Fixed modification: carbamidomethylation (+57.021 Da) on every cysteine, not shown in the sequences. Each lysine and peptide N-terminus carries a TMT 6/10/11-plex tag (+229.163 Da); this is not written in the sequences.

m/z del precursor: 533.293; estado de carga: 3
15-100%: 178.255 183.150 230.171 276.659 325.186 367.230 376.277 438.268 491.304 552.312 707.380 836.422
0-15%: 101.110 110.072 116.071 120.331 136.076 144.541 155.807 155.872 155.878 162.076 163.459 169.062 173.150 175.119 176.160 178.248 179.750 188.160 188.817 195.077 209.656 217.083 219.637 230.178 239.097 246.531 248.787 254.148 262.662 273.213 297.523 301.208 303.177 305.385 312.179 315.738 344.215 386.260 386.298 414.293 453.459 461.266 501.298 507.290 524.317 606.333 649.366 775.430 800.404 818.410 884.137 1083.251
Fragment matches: immonium H = 110.072, int TD = 217.083, b2++ = 219.637, whole tag = 230.171, b3++ = 276.659, b4++ = 325.186, b1 = 367.230, y1 = 376.277, b2 = 438.268, y2 = 491.304, a3 = 524.317, b3 = 552.312, y3 = 606.333, b4 = 649.366, y4 = 707.380, y5-H2O = 818.410, y5 = 836.422
Peptide call: HANPIETDDK, probability 0.99
Formula: C63[13C]8H114N16[15N]2O23
Calculated monoisotopic mass: 1596.8513 Da
Share of listed intensity explained: 65%
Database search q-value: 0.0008
Species: Desulfitobacterium hafniense
Specificity: one end was not made by the enzyme
Order taken from the database: none

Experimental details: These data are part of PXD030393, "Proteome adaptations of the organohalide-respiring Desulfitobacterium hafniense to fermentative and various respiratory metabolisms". Sample species: Desulfitobacterium hafniense DCB-2. Recorded for this sample: strain: DCB-2; material: cells; extract: OFF-Gel peptide fraction; fraction: 02. The protease here was trypsin. Acquisition: HCD on Orbitrap Fusion Lumos.